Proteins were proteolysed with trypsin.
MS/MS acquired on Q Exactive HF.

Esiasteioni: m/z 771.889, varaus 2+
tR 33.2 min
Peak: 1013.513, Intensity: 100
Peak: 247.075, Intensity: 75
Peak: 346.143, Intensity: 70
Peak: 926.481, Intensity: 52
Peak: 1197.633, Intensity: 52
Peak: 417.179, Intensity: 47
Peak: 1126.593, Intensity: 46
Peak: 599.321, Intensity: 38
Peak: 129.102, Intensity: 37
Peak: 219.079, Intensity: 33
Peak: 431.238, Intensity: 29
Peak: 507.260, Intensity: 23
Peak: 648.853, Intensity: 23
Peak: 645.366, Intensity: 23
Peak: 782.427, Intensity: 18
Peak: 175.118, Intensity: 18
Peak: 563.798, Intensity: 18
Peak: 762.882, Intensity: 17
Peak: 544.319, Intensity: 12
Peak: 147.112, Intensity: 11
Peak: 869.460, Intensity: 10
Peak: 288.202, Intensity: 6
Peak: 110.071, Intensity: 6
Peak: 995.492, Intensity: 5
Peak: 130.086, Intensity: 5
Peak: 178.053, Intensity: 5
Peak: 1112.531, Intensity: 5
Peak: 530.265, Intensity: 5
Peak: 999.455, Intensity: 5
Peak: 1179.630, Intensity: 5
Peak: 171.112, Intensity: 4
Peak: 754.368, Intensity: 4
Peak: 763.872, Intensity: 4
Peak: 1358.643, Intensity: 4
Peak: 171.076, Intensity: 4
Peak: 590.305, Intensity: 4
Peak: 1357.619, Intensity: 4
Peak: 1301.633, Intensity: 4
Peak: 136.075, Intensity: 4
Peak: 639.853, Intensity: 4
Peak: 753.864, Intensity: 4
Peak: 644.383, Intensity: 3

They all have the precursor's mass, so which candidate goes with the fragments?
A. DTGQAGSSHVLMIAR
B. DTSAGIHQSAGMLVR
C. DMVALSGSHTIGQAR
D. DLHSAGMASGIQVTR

Best fit: C
Counting the matched b and y ions gives 1 for A, 2 for B, 20 for C and 1 for D.

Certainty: high
Fragment annotation:
* 110.071 = Imm-H
* 171.112 = internal-VA
* 175.118 = y1
* 219.079 = a2
* 247.075 = b2
* 346.143 = b3
* 417.179 = b4
* 431.238 = y4
* 507.260 = y10++
* 530.265 = b5
* 544.319 = y5
* 563.798 = y11++
* 599.321 = y12++
* 639.853 = y13-H2O++
* 645.366 = y6
* 648.853 = y13++
* 762.882 = precursor-H2O++
* 782.427 = y7
* 869.460 = y8
* 926.481 = y9
* 995.492 = y10-H2O
* 999.455 = b10
* 1013.513 = y10
* 1112.531 = b11
* 1126.593 = y11
* 1179.630 = y12-H2O
* 1197.633 = y12